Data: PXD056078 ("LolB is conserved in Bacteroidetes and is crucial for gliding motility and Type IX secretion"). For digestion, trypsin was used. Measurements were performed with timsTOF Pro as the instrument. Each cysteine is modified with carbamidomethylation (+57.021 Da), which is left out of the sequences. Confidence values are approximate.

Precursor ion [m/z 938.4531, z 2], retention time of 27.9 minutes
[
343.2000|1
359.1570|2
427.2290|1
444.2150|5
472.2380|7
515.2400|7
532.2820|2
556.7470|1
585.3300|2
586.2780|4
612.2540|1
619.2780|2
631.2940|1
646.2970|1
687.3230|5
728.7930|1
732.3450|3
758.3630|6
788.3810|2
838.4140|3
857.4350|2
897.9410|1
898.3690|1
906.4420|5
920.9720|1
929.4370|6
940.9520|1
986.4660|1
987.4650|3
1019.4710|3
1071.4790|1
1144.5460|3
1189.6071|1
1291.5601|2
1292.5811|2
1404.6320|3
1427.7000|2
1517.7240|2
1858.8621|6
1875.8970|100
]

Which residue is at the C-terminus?
Lysine, i.e. K.

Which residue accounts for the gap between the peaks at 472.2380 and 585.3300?
Gap of 113.0920 observed, consistent with residue mass 113.0841 for leucine or isoleucine (L/I).

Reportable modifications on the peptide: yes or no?
Yes, record oxidation on M7.

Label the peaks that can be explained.
y4	515.2400
y5	586.2780
y6	687.3230
y7	758.3630
y8	857.4350
y9	986.4660
y11	1144.5460
y12	1291.5601
y12++	646.2970
y14	1517.7240
y16++	838.4140
b4	359.1570
b5	472.2380
b6	585.3300
b10	1019.4710
precursor-H2O++	929.4370
precursor	1875.8970
internal-VATA	343.2000

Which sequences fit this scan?
AETGLLM(ox)GTEVATAAHCK
Conf.: secure, 99%
Lower-ranked matches: none

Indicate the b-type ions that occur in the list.
b4, b5, b6 and b10.

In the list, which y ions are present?
y4, y5, y6, y7, y8, y9, y11, y12, y14 and y16.

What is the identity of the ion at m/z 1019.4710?
At m/z 1019.4710: b10, corresponding to the first 10 residues (AETGLLMGTE), charge 1+.